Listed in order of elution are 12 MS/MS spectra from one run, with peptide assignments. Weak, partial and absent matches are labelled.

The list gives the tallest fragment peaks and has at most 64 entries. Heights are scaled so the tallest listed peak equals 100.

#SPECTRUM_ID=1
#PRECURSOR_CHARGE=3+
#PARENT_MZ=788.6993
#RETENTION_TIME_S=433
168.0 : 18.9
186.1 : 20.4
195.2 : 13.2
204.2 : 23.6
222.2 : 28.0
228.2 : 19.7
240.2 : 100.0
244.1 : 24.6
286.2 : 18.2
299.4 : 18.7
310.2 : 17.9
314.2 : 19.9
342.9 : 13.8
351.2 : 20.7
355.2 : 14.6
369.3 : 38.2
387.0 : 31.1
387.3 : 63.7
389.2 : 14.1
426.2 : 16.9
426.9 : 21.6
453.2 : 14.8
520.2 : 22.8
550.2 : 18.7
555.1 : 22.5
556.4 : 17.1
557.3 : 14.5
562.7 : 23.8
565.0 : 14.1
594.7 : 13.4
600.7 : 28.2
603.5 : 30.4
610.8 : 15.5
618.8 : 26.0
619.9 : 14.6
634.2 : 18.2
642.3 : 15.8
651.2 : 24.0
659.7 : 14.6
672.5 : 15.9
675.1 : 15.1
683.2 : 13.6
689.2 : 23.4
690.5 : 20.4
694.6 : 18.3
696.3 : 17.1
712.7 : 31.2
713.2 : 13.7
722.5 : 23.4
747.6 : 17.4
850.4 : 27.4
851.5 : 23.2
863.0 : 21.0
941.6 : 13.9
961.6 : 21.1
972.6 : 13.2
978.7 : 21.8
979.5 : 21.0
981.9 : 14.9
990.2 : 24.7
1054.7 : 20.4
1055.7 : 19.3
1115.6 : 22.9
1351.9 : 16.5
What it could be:
1. EKEPTGTSQQYHQQATSNSSR 90%
Intensity explained: 27%
Peak identities: 240.2 b2-H2O, 387.3 b3, 369.3 b3-H2O, 850.4 y8, 244.1 y2-H2O, 651.2 y6, 722.5 y7, 1115.6 y10, 978.7 y9, 550.2 y5, 642.3 b6

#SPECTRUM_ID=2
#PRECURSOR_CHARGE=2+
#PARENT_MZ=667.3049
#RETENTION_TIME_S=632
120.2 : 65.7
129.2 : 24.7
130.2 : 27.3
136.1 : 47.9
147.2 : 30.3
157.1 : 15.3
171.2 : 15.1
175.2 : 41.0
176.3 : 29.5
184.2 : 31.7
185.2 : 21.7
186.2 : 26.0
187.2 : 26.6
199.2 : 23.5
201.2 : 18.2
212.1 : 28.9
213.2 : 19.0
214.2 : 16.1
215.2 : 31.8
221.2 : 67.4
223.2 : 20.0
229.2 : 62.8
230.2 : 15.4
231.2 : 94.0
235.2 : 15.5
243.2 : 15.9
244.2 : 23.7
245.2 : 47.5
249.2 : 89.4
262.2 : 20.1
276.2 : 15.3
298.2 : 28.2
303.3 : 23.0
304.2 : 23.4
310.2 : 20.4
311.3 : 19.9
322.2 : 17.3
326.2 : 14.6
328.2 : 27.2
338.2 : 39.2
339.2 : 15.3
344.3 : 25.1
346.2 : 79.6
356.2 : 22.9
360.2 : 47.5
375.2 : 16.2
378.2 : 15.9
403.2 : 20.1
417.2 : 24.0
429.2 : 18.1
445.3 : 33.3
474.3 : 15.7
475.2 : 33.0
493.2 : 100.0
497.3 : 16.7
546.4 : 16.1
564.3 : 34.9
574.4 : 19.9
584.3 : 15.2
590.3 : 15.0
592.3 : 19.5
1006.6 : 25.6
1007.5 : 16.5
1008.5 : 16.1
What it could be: no peptide assigned

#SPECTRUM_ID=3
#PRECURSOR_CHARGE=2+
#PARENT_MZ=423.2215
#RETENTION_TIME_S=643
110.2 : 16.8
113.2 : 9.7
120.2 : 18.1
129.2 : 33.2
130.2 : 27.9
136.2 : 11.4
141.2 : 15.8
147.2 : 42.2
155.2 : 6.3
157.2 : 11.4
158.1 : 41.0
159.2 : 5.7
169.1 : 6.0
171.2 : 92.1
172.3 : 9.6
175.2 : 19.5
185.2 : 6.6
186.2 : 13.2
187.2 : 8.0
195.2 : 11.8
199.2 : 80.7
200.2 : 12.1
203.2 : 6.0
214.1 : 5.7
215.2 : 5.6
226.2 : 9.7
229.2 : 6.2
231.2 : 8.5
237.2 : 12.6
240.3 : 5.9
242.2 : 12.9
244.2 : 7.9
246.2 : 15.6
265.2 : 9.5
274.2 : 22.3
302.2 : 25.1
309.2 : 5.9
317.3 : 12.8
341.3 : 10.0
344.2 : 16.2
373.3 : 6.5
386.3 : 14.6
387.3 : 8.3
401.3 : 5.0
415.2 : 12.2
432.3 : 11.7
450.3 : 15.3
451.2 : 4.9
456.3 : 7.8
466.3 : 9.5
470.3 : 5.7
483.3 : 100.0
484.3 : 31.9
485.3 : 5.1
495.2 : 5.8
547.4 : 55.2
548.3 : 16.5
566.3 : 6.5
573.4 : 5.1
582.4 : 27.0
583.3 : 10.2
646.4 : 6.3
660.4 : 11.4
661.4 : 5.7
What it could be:
1. NALDDAVK 95%
Intensity explained: 31%
Peak identities: 547.4 y5, 147.2 y1, 158.1 a2, 129.2 y1-H2O, 582.4 b6-H2O, 274.2 y5^2+, 548.3 y5 isotope, 246.2 y2, 386.3 a4, 186.2 b2, 317.3 y3, 432.3 y4, 660.4 y6, 229.2 y2-NH3, 169.1 b2-NH3, 661.4 y6 isotope

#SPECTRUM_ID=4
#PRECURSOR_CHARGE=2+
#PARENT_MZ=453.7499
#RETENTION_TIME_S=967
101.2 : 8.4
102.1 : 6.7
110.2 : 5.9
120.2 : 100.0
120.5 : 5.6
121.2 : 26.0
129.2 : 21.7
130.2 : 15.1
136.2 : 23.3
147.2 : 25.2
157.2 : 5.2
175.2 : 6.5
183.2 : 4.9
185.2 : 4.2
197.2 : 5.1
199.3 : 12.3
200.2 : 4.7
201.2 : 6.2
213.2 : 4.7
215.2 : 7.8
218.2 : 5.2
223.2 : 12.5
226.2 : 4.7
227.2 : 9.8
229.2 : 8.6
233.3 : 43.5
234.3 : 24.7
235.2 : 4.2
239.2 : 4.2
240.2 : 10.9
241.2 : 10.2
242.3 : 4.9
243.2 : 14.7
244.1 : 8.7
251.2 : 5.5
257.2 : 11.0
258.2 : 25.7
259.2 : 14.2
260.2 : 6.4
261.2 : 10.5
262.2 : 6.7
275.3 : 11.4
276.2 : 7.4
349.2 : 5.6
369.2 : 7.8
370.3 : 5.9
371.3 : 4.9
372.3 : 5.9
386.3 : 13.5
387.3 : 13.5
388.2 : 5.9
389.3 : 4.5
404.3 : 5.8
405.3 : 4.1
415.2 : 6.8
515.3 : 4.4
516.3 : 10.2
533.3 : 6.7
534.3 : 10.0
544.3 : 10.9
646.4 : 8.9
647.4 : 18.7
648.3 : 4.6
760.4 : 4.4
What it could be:
1. EELFIQK 90%
Intensity explained: 28%
Peak identities: 120.2 immonium F, 258.2 y2-NH3, 147.2 y1, 129.2 y1-H2O, 275.3 y2, 257.2 y2-H2O, 372.3 b3

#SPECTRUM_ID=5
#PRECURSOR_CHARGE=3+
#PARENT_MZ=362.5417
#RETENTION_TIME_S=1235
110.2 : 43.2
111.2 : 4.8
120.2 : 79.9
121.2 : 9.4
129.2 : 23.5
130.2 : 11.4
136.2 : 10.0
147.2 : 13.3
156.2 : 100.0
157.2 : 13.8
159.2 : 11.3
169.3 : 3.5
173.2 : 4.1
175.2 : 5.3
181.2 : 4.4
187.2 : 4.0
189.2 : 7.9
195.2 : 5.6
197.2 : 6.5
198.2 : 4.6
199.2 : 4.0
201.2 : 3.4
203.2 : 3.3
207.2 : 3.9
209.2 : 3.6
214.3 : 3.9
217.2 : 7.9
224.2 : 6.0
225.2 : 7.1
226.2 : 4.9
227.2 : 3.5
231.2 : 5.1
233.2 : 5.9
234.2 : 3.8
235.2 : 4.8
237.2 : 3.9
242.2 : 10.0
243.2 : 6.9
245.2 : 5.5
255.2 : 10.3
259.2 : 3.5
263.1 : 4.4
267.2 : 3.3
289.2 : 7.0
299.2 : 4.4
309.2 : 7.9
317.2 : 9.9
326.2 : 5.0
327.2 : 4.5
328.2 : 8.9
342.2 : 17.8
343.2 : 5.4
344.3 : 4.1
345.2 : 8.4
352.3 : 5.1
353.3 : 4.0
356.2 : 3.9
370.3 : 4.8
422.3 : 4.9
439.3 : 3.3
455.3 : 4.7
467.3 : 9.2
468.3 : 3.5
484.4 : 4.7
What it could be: unidentified

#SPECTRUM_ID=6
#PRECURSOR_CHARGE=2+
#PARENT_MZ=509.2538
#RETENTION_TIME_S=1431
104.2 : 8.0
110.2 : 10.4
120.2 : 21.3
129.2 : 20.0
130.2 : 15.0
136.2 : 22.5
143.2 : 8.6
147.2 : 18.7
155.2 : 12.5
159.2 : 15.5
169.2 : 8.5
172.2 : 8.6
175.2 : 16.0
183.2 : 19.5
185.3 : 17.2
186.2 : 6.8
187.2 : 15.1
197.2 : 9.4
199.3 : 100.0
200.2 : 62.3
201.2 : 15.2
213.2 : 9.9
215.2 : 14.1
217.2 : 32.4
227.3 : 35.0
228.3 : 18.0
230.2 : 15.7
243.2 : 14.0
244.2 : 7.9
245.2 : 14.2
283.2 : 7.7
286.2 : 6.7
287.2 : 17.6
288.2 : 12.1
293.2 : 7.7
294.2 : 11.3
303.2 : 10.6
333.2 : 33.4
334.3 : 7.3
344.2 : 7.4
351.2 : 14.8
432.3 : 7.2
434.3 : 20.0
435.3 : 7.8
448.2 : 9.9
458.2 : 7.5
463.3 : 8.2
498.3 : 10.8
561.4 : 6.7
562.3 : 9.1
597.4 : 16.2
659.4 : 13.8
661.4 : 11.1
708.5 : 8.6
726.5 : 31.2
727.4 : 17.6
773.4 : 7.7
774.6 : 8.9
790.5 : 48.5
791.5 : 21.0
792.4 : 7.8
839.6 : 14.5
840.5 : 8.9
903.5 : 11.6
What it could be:
1. NLNDLDWK 95%
Intensity explained: 20%
Peak identities: 790.5 y6, 333.2 y2, 791.5 y6 isotope, 129.2 y1-H2O, 147.2 y1, 159.2 immonium W, 659.4 y5-NH3, 903.5 y7, 448.2 y3, 773.4 y6-NH3, 561.4 y4

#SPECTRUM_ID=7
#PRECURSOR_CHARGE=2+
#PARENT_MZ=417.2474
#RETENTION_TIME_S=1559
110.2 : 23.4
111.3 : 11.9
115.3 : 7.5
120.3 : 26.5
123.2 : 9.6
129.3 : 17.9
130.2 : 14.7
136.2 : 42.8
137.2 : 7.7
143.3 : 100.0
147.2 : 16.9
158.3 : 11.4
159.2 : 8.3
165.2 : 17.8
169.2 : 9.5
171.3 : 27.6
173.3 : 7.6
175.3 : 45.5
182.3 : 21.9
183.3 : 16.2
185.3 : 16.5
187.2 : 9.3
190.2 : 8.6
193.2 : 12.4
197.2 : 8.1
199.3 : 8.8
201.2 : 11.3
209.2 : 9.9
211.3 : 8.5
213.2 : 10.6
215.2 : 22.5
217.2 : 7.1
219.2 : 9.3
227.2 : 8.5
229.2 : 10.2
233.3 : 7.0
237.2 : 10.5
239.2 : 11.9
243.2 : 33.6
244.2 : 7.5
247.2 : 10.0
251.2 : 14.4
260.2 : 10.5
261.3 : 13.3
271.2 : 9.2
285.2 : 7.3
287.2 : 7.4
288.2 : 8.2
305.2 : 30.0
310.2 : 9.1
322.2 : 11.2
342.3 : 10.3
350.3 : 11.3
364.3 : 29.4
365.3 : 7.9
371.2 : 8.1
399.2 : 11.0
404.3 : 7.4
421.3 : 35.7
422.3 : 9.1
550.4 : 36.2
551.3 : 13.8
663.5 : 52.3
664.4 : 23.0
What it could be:
1. AVLEVFR 90%
Intensity explained: 39%
Peak identities: 143.3 a2, 663.5 y5, 175.3 y1, 550.4 y4, 421.3 y3, 305.2 y2-NH3, 171.3 b2, 120.3 immonium F, 664.4 y5 isotope, 551.3 y4 isotope, 322.2 y2, 422.3 y3 isotope, 404.3 y3-NH3

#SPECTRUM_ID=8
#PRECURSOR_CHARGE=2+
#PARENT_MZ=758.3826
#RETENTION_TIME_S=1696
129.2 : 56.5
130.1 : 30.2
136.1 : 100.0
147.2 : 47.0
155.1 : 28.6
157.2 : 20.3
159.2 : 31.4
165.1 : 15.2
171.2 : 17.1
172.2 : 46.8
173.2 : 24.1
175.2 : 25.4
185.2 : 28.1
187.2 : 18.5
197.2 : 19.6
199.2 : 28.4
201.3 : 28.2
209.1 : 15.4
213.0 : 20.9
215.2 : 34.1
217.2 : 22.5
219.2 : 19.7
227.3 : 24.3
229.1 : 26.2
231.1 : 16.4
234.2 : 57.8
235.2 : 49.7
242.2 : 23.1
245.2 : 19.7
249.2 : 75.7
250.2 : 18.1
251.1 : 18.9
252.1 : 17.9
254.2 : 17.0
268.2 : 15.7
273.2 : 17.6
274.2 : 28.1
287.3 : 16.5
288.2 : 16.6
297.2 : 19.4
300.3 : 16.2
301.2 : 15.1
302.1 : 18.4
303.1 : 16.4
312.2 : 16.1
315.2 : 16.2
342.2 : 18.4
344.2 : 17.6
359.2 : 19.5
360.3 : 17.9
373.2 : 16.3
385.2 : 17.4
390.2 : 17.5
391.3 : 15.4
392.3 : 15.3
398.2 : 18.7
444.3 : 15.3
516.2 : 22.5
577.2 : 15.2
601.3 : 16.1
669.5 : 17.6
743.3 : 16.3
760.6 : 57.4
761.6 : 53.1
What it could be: no reliable match

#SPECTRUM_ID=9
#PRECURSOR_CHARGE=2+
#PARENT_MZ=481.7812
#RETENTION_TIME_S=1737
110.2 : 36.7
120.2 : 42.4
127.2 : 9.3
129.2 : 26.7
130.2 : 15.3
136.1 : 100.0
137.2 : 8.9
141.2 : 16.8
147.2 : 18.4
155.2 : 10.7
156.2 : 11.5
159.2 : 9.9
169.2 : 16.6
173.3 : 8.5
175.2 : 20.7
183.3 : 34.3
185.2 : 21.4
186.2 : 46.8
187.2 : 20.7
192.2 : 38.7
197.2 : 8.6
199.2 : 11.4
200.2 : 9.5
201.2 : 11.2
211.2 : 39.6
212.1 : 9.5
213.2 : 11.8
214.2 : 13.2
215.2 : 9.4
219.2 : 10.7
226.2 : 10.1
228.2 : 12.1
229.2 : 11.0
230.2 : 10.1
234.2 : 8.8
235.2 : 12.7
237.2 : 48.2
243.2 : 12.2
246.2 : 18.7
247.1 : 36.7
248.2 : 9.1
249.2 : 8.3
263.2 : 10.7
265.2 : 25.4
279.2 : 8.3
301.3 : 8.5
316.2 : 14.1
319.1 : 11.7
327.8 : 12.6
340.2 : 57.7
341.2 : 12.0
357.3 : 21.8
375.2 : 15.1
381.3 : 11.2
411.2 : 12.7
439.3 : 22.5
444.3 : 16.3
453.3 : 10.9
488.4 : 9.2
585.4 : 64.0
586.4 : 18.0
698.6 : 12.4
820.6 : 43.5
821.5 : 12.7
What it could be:
1. YTIPLEVK 98%
Intensity explained: 26%
Peak identities: 585.4 y5, 237.2 a2, 247.1 b2-H2O, 129.2 y1-H2O, 265.2 b2, 357.3 y3-H2O, 246.2 y2, 147.2 y1, 586.4 y5 isotope, 375.2 y3, 698.6 y6, 228.2 y2-H2O, 488.4 y4

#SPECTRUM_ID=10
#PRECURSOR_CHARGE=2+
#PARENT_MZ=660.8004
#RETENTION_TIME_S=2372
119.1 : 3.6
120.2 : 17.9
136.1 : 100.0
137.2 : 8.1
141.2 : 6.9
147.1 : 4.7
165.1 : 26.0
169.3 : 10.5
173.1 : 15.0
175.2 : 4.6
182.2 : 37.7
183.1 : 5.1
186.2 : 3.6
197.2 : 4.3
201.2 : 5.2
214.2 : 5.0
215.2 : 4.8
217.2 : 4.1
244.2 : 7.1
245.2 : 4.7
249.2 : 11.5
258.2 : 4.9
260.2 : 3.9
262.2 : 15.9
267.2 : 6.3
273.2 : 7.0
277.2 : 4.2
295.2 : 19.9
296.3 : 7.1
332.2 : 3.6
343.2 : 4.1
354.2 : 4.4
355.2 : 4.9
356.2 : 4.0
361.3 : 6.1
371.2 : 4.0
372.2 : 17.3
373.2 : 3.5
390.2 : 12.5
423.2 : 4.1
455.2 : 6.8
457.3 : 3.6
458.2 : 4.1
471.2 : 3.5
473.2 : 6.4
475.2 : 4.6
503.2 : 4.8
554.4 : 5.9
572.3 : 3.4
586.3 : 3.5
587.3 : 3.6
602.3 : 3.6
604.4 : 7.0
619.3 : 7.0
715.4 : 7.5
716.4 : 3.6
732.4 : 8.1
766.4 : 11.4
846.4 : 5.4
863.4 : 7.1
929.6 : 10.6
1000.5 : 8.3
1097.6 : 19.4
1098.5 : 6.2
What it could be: no confident match

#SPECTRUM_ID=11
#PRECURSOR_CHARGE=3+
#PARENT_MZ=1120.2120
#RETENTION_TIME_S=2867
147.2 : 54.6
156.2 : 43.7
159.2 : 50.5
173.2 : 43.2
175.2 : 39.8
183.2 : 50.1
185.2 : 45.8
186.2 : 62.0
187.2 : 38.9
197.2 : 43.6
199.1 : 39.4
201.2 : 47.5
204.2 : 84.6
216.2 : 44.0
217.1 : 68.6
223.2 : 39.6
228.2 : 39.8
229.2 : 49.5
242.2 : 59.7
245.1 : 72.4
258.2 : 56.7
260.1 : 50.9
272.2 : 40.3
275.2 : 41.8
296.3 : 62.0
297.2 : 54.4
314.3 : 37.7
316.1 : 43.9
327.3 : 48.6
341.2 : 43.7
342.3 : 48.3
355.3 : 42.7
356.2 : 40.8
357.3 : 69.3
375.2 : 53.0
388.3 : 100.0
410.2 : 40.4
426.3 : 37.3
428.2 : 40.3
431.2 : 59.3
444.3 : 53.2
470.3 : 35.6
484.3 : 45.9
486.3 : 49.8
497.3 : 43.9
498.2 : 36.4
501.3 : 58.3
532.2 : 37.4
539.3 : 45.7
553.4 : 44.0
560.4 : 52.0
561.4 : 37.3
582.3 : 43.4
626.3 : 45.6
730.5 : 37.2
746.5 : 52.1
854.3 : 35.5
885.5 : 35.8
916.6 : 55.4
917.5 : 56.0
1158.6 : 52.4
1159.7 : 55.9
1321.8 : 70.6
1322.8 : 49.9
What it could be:
1. ISLAGDLSVASGAIDGNNETAENNESVNDILQK 90%
Intensity explained: 20%
Peak identities: 388.3 y3, 296.3 b3-H2O, 501.3 y4, 1159.7 y10, 916.6 y8, 147.2 y1, 183.2 b2-H2O, 201.2 b2, 173.2 a2, 275.2 y2, 314.3 b3, 730.5 y6

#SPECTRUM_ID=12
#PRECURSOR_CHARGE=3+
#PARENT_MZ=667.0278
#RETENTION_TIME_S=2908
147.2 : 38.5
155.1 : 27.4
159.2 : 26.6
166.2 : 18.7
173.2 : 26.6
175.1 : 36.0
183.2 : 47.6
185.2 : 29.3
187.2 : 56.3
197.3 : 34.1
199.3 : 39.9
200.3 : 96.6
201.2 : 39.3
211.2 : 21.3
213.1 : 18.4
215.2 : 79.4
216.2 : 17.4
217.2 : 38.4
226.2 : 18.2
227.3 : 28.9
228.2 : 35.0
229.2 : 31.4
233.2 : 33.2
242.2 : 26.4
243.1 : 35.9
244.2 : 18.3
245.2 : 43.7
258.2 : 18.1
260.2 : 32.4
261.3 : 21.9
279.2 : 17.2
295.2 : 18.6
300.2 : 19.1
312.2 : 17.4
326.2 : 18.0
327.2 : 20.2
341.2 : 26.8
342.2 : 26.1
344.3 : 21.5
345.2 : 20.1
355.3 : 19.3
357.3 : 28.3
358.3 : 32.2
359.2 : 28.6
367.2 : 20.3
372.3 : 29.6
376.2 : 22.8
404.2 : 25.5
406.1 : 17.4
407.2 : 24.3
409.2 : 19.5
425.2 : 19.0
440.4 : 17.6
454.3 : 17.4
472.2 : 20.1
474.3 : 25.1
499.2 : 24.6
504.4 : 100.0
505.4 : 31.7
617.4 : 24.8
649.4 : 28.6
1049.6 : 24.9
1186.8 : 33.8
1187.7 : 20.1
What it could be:
1. FYKFDGWLLNIENVIK 35%
2. NLLTEQIHTDVFIEGLR with an M+1 precursor 15%
3. something unlisted 50%
The fragments do not clearly separate these candidates.
Peak identities under the best match: 147.2 y1, 260.2 y2, 358.3 y6^2+, 341.2 y3-H2O, 159.2 immonium W, 242.2 y2-H2O

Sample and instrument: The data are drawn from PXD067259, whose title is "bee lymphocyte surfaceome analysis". Species of origin: Apis mellifera. Sample details: material: hemocytes; extract: cell-surface tryptic shaving peptides. Proteins were cut into peptides with trypsin. Instrument = Orbitrap Exploris 240; fragmentation = HCD. MS2 resolution: low (0.5 m/z tolerance).